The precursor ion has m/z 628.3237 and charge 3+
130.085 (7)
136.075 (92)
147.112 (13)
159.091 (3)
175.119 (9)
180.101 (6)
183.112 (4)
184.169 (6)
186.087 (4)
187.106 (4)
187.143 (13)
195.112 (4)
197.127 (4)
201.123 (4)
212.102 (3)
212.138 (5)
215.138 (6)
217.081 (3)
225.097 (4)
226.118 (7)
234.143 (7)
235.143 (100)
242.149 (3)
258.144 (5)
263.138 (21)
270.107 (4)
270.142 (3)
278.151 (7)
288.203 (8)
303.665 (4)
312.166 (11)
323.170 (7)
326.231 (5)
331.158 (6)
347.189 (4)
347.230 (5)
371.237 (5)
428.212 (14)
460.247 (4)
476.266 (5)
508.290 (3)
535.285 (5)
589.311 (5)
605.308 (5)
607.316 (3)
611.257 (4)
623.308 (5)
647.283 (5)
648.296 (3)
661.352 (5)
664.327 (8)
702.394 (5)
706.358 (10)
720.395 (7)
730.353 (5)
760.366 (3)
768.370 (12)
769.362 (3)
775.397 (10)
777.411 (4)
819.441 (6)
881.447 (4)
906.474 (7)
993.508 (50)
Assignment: K(cm)AHLMEIQVNGGTVAEK - long shot, 35%
Peak labels:
130.085 (7) [y1-NH3]
136.075 (92) [unknown]
147.112 (13) [y1]
159.091 (3) [unknown]
175.119 (9) [unknown]
180.101 (6) [unknown]
183.112 (4) [unknown]
184.169 (6) [unknown]
186.087 (4) [unknown]
187.106 (4) [unknown]
187.143 (13) [unknown]
195.112 (4) [unknown]
197.127 (4) [unknown]
201.123 (4) [unknown]
212.102 (3) [unknown]
212.138 (5) [unknown]
215.138 (6) [unknown]
217.081 (3) [unknown]
225.097 (4) [unknown]
226.118 (7) [unknown]
234.143 (7) [unknown]
235.143 (100) [unknown]
242.149 (3) [unknown]
258.144 (5) [b2]
263.138 (21) [unknown]
270.107 (4) [unknown]
270.142 (3) [unknown]
278.151 (7) [unknown]
288.203 (8) [unknown]
303.665 (4) [unknown]
312.166 (11) [unknown]
323.170 (7) [unknown]
326.231 (5) [unknown]
331.158 (6) [unknown]
347.189 (4) [y3]
347.230 (5) [unknown]
371.237 (5) [unknown]
428.212 (14) [unknown]
460.247 (4) [unknown]
476.266 (5) [unknown]
508.290 (3) [b4]
535.285 (5) [unknown]
589.311 (5) [unknown]
605.308 (5) [unknown]
607.316 (3) [unknown]
611.257 (4) [unknown]
623.308 (5) [unknown]
647.283 (5) [unknown]
648.296 (3) [unknown]
661.352 (5) [y7]
664.327 (8) [unknown]
702.394 (5) [unknown]
706.358 (10) [unknown]
720.395 (7) [unknown]
730.353 (5) [unknown]
760.366 (3) [unknown]
768.370 (12) [b6]
769.362 (3) [unknown]
775.397 (10) [y8]
777.411 (4) [unknown]
819.441 (6) [unknown]
881.447 (4) [b7]
906.474 (7) [unknown]
993.508 (50) [unknown]

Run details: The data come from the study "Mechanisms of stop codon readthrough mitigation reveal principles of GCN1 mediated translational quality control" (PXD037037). Organisms in this study: Caenorhabditis elegans and Homo sapiens. Proteins were proteolysed with trypsin. Fragmentation was carried out by HCD, with Q Exactive HF as the instrument.